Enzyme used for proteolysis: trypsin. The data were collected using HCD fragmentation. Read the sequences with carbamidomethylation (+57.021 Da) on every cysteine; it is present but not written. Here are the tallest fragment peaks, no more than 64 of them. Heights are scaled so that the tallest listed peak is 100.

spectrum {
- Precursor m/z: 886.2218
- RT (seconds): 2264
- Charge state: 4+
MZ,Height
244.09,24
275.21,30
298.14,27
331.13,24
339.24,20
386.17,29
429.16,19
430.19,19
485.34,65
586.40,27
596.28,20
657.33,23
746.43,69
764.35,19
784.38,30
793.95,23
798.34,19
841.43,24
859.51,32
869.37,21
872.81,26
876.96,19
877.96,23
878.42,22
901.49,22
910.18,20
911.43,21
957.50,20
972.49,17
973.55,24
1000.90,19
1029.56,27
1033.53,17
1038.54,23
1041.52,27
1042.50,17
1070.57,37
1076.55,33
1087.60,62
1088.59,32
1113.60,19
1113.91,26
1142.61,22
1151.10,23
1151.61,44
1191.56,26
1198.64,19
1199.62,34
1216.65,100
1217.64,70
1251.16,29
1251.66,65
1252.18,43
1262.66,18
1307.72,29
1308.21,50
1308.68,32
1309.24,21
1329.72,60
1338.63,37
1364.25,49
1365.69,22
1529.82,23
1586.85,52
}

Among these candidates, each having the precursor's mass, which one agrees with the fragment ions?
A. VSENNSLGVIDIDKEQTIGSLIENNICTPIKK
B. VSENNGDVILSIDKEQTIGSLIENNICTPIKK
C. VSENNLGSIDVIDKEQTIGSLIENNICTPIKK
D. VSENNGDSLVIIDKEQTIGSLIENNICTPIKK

B, that is, VSENNGDVILSIDKEQTIGSLIENNICTPIKK.

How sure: very high, 99%
Interpreted peaks: 1216.65 [y10], 746.43 [y6], 485.34 [y4], 1251.66 [y22(2+) iso1], 1087.60 [y9], 1329.72 [y11], 1586.85 [y14], 1308.21 [y23(2+) iso1], 1364.25 [y24(2+)], 1151.61 [y20(2+) iso1], 1070.57 [y9-NH3], 1199.62 [y10-NH3], 859.51 [y7], 275.21 [y2], 386.17 [int. NGDV], 1251.16 [y22(2+)], 1307.72 [y23(2+)], 1041.52 [b10], 586.40 [y5], 298.14 [b3-H2O], 1029.56 [y18(2+)], 973.55 [y8], 331.13 [int. SEN], 244.09 [int. EN], 1151.10 [y20(2+)], 793.95 [y14(2+)], 1529.82 [y13], 1142.61 [y20-NH3(2+)], 339.24 [int. PIK], 1198.64 [y10-H2O], 798.34 [b8-NH3], 430.19 [b4]